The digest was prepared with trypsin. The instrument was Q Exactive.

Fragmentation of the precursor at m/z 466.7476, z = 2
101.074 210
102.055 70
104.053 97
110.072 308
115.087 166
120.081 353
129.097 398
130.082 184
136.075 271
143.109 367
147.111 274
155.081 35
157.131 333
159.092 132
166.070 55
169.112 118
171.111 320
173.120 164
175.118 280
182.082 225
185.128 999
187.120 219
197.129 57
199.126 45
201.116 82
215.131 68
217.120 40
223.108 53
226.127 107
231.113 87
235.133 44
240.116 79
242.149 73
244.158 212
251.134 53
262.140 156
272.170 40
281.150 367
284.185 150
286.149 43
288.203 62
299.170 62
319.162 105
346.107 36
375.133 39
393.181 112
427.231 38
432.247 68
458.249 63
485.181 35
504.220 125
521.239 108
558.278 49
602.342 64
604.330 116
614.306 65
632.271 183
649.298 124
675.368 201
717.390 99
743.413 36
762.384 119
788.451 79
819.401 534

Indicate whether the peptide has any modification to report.
Negative.

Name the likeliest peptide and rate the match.
LGLQQMDK (99%)

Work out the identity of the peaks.
147.111: y_1
262.140: y_2
393.181: y_3
521.239: y_4
649.298: y_5
762.384: y_6
819.401: y_7
171.111: b_2
632.271: y_5-NH3
299.170: internal GLQ
375.133: internal QMD
427.231: internal GLQQ
104.053: imm(M)